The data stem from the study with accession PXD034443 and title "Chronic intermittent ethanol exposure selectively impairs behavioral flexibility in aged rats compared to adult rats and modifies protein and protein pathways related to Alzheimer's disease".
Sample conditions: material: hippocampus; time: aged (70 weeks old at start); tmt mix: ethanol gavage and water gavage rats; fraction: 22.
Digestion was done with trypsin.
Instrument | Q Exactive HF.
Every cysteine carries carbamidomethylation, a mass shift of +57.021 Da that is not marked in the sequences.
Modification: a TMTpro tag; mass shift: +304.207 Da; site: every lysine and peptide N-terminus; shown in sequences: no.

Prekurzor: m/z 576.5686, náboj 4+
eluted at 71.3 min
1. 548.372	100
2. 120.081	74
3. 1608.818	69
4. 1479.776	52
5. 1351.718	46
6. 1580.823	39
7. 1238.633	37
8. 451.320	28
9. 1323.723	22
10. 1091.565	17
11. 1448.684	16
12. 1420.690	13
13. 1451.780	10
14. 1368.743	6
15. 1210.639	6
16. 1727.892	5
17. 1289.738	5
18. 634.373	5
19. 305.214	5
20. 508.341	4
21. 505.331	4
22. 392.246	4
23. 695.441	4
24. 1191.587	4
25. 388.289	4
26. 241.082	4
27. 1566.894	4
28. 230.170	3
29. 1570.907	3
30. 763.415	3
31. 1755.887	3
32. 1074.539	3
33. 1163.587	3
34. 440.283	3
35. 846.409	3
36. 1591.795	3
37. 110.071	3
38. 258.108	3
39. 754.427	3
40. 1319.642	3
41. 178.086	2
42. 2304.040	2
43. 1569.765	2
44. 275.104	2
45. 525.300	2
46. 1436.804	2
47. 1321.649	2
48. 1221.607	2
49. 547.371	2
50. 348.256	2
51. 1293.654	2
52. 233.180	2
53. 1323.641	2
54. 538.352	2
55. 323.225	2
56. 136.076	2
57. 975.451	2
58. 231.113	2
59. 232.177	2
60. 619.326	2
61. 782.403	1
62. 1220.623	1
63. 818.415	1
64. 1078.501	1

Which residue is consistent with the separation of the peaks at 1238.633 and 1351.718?
The gap comes to 113.085. The residue that fits is leucine or isoleucine (L/I), residue mass 113.084.

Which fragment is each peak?
| m/z | ion |
|---|---|
| 451.320 | y(1) |
| 548.372 | y(2) |
| 695.441 | y(3) |
| 392.246 | b(1) |
| 505.331 | b(2) |
| 634.373 | b(3) |
| 763.415 | b(4) |
| 1091.565 | b(7) |
| 1238.633 | b(8) |
| 1351.718 | b(9) |
| 1479.776 | b(10) |
| 1608.818 | b(11) |
| 1755.887 | b(12) |
| 1074.539 | b(7)-NH3 |
| 1220.623 | b(8)-H2O |
| 1221.607 | b(8)-NH3 |
| 1591.795 | b(11)-NH3 |
| 1210.639 | a(8) |
| 1323.723 | a(9) |
| 1451.780 | a(10) |
| 1580.823 | a(11) |
| 1727.892 | a(12) |
| 258.108 | internal QE |
| 120.081 | Imm-F |
| 305.214 | intact tag |

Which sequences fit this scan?
- SLEEGRDFIQEFPK | very strong

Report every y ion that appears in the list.
y1, y2 and y3.